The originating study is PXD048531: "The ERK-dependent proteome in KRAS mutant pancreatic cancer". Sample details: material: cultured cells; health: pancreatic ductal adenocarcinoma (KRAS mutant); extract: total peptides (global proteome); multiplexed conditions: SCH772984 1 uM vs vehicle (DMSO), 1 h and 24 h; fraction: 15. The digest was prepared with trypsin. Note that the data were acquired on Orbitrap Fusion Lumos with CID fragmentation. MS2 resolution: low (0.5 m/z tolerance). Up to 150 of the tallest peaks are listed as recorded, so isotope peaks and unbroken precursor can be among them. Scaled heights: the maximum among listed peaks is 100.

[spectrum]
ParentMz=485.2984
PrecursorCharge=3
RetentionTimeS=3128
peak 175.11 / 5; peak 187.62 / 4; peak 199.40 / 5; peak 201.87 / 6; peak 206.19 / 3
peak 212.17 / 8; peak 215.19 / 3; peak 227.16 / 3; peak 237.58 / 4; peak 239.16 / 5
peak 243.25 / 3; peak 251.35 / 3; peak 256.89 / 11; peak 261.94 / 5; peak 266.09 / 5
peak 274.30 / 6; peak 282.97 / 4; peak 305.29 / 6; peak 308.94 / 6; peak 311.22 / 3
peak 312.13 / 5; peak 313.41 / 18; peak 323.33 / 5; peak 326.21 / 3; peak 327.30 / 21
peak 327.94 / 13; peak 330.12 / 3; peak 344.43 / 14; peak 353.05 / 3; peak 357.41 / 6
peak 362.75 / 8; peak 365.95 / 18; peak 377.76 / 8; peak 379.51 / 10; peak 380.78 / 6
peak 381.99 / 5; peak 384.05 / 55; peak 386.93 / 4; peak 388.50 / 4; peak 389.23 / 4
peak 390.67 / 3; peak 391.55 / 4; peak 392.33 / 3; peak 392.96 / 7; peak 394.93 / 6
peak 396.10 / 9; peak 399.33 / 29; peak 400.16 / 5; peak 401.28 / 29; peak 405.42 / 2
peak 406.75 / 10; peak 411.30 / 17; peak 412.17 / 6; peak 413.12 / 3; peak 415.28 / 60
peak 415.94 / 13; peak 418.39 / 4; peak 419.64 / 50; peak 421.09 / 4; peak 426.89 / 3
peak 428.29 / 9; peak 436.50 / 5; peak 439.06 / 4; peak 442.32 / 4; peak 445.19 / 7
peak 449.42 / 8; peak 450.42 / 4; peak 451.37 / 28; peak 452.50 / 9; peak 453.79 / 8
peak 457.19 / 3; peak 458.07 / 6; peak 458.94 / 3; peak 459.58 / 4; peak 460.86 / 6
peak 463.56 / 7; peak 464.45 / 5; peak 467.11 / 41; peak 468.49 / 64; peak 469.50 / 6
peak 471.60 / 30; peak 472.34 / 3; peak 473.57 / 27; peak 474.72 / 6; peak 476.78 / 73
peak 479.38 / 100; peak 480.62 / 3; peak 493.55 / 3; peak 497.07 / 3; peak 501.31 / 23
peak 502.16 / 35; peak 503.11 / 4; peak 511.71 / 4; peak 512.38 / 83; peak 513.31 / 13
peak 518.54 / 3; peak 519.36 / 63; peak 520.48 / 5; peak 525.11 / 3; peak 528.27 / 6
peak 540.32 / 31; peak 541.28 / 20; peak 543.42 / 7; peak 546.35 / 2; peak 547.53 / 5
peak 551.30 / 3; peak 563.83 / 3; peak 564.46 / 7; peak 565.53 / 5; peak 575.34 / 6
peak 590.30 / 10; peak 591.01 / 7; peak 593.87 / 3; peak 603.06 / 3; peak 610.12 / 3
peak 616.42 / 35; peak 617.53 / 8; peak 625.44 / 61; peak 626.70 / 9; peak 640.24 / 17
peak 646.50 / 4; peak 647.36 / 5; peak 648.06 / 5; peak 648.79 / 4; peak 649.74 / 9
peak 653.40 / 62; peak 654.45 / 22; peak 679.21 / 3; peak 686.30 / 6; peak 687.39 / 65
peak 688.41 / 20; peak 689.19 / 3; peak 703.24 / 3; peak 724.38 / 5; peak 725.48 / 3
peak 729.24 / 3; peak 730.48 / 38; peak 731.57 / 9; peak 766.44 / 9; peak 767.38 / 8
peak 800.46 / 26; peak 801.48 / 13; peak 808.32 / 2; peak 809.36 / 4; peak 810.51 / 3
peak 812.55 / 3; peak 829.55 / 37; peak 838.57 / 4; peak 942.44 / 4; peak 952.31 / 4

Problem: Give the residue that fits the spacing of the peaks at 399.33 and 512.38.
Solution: The spacing of 113.05 matches leucine or isoleucine (L/I), whose residue mass is 113.08.

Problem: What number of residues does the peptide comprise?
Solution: A total of 10 residues.

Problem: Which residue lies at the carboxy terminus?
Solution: That is arginine (R).

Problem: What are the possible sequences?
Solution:
  (+304.21)-TIPNVIISHR (99%)

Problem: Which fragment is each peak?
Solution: 175.11 is y(1), 256.89 is y(4)²⁺, 313.41 is y(5)²⁺, 399.33 is y(3), 400.16 is y(3) isotope, 415.28 is b(5)²⁺, 419.64 is y(7)²⁺, 468.49 is y(8)²⁺, 479.38 is prec-H2O³⁺, 501.31 is b(2)-H2O, 512.38 is y(4), 513.31 is y(4) isotope, 519.36 is b(2), 520.48 is b(2) isotope, 616.42 is b(3), 617.53 is b(3) isotope, 625.44 is y(5), 730.48 is b(4), 731.57 is b(4) isotope, 829.55 is b(5), 838.57 is y(7)